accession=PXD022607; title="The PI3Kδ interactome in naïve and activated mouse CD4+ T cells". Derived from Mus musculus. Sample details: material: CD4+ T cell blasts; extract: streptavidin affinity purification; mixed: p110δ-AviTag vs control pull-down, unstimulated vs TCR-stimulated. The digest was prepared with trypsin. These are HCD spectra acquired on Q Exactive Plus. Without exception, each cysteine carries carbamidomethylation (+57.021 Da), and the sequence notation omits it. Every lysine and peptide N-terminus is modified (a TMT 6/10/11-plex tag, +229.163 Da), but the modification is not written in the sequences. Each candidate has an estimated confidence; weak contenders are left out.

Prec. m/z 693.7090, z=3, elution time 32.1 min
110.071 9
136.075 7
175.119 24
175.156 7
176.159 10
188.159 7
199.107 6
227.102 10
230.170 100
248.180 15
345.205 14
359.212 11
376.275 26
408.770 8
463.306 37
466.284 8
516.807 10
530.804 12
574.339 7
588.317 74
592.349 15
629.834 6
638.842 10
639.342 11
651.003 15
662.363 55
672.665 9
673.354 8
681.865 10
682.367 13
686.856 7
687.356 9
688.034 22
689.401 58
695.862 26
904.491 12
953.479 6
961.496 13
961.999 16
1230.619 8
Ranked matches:
#1 EKQSEDTNPESK [99%]
Modified residues: only the fixed ones | Chemical formula: C79[13C]12H150N19[15N]3O32 | Theoretical neutral mass: 2078.1100 Da | Share of listed intensity explained: 66% | From protein: Luc7-like protein 3 (Luc7l3, Q5SUF2) | Protein positions: 397-408
Fragment ions: internal-PE-CO at 199.107 | internal-PE at 227.102 | cleaved tag at 230.170 | y_4++ at 345.205 | b_1 at 359.212 | y_1 at 376.275 | y_2 at 463.306 | b_4++ at 466.284 | b_5++ at 530.804 | y_3-H2O at 574.339 | b_6++ at 588.317 | y_3 at 592.349 | b_7-H2O++ at 629.834 | b_7++ at 638.842 | b_7++ 13C at 639.342 | b_8-H2O++ at 686.856 | b_8-NH3++ at 687.356 | precursor-NH3+++ at 688.034 | y_4 at 689.401 | b_8++ at 695.862 | y_6 at 904.491